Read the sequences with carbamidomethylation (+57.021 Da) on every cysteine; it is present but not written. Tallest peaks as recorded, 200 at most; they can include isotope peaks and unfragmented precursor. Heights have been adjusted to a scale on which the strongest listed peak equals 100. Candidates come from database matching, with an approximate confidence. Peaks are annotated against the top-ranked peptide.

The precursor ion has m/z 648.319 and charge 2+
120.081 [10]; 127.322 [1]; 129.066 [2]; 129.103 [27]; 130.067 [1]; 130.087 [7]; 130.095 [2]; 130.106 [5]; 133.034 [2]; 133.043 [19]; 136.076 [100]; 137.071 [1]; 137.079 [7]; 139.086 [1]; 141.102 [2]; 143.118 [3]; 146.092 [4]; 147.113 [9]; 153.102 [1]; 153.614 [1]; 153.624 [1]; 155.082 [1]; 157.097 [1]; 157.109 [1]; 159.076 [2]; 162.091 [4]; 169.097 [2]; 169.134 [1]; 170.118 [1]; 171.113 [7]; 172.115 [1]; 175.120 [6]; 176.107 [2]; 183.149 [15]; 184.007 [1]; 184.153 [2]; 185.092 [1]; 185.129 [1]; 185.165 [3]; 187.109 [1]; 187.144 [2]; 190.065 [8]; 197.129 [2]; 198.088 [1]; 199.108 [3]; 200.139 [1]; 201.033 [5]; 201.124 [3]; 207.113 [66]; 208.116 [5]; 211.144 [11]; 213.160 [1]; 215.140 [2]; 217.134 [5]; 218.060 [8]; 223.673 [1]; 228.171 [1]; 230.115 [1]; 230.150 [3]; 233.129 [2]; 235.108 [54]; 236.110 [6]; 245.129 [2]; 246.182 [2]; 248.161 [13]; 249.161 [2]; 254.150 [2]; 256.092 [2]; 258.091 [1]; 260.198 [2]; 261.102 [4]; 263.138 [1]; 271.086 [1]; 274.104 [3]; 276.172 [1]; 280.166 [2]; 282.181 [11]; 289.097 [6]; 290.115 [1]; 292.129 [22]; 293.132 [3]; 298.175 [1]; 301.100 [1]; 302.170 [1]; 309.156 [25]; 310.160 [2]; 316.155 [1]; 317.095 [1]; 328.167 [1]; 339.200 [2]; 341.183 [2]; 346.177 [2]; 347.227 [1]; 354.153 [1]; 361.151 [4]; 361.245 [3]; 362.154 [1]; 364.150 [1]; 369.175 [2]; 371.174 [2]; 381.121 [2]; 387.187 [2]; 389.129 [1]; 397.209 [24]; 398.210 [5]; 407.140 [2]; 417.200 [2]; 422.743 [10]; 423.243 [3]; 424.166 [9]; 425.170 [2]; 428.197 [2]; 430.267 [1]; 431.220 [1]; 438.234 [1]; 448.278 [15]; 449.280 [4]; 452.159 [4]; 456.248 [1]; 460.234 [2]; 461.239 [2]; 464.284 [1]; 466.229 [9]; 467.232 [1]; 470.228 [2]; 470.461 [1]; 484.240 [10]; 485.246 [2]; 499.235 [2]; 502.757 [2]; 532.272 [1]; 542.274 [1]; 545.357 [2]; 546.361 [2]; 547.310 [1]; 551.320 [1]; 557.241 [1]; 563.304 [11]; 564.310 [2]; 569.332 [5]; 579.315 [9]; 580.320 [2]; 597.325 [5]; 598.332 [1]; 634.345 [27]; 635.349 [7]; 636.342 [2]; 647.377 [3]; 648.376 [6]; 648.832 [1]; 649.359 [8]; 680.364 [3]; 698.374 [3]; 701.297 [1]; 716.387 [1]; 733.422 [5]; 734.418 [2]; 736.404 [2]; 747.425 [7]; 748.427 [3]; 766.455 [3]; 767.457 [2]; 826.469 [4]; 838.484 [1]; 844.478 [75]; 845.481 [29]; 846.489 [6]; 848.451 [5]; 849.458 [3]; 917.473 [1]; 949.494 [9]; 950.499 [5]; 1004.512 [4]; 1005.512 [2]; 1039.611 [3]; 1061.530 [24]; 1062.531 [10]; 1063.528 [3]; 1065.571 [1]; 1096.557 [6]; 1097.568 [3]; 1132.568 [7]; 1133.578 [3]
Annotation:
immonium Y	136.076
y8	844.478
a2	207.113
b2	235.108
y8 13C	845.481
y1-H2O	129.103
y6	634.345
PLAD internal	397.209
y10	1061.530
b3	292.129
immonium C(cam)	133.043
PL-CO internal	183.149
y4	448.278
y2	248.161
PL internal	211.144
y5	563.304
PLA internal	282.181
PLADS internal	484.240
y10 13C	1062.531
y8++	422.743
a4	424.166
y1	147.113
GC internal	218.060
GC-CO internal	190.065
y1-NH3	130.087
immonium Y 13C	137.079
y7	747.425
y6 13C	635.349
y11	1132.568
AGC internal	289.097
b2 13C	236.110
y8 13C2	846.489
a2 13C	208.116
PLADSI internal	597.325
PLAD internal 13C	398.210
y9	1004.512
y8-H2O	826.469
b4	452.159
y4 13C	449.280
y11 13C	1133.578
y8++ 13C	423.243
y3	361.245
ADS internal	274.104
y7 13C	748.427
y10 13C2	1063.528
b3 13C	293.132
SI internal	201.124
y2-H2O	230.150
IT-CO internal	187.144
IT internal	215.140
DSIT internal	417.200
LADS internal	387.187
y2 13C	249.161
AG internal	129.066
y9 13C	1005.512
GCPL internal	428.197
ADS-H2O internal	256.092
CPL internal	371.174
PLADS internal 13C	485.246
PL-CO internal 13C	184.153
IT-H2O internal	197.129
y5 13C	564.310
a4 13C	425.170
y9++	502.757
y4-H2O	430.267
LA internal	185.129
PLADSI internal 13C	598.332
SIT internal	302.170
CP internal	258.091
Putative IDs: {"YAGCPLADSITK": "99%"}
Mods: only the fixed ones
Chemical formula: C56H90N14O19S
Calculated monoisotopic mass: 1294.6227 Da
Intensity explained: 72%
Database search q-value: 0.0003
Order not shown by the fragments: none

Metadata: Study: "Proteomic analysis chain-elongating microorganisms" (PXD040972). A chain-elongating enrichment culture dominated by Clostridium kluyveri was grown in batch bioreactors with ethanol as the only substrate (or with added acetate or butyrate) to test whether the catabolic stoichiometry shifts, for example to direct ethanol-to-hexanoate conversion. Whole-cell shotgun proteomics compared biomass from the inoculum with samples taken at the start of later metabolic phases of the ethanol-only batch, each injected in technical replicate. Sample details: organism: Clostridium kluyveri-dominated enrichment culture; material: cell pellet; medium: mineral medium. Proteins were digested with trypsin. The measurements used Q Exactive as the mass spectrometer and HCD for fragmentation.